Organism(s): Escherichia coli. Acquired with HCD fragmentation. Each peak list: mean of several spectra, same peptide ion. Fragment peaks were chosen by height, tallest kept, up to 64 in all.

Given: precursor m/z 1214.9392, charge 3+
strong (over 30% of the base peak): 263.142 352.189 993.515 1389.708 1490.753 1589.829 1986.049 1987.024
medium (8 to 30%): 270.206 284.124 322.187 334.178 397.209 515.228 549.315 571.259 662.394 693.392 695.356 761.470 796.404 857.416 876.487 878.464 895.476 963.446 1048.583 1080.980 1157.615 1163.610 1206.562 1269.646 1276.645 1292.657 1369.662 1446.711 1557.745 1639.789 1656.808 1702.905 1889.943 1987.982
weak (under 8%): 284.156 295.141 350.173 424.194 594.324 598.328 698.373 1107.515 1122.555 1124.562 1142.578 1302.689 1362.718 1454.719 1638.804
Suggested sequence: AMPNTPALVN[Deamidated]AGMTSVTPN[Deamidated]ALVTPEDTADVLNIFR
Est. probability: 99%
Mods: deamidation on N10 and deamidation on N19; Share of listed intensity explained: 49%; Bonds covered: 16 of 34; From protein: Pyrroline-5-carboxylate reductase (proC, P0A9L8); Position in protein: 118-152; Taxon: Escherichia coli; Order not shown by the fragments: A1-T5, P6-L8, N10-T17, P18-A20, T27-A28, N32-I33, F34-R35
Assignments:
284.124	internal PN[Deamidated]A
322.187	y2+
397.209	internal PN[Deamidated]AL
515.228	b5+
549.315	y4+
594.324	internal PNTPAL
662.394	y5+
695.356	y12++
761.470	y6+
796.404	b8+
876.487	y7+
895.476	b9+
993.515	y18++
1048.583	y9+
1163.610	y10+
1292.657	y11+
1389.708	y12+
1490.753	y13+
1589.829	y14+
1639.789	b17-H2O+
1702.905	y15+